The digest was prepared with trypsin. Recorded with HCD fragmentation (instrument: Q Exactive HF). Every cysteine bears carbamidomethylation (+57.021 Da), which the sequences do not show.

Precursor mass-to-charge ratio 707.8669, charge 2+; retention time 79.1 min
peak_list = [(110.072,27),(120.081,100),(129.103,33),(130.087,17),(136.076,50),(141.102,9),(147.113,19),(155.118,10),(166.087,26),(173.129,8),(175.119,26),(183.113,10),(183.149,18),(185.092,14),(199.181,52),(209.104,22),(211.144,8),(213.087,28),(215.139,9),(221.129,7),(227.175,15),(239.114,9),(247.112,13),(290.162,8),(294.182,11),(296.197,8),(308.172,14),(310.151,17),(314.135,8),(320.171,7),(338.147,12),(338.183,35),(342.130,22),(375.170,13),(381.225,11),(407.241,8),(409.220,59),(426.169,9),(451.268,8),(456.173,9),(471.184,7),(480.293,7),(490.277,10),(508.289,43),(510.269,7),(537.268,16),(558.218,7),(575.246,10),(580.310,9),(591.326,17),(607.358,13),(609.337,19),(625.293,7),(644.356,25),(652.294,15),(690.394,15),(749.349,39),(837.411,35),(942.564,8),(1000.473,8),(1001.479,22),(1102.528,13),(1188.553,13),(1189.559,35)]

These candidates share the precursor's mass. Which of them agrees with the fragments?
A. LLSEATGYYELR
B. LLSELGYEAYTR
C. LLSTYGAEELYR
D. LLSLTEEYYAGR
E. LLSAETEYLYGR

Answer C: LLSTYGAEELYR. Match counts for b and y ions: 4 for A, 4 for B, 8 for C, 3 for D and 4 for E.

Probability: 99%
Ion assignments: 136.08 (Imm-Y), 175.12 (y1), 199.18 (a2), 227.18 (b2), 296.20 (b3-H2O), 320.17 (y2-H2O), 338.18 (y2), 451.27 (y3), 580.31 (y4), 837.41 (y7), 1000.47 (y8), 1188.55 (y10)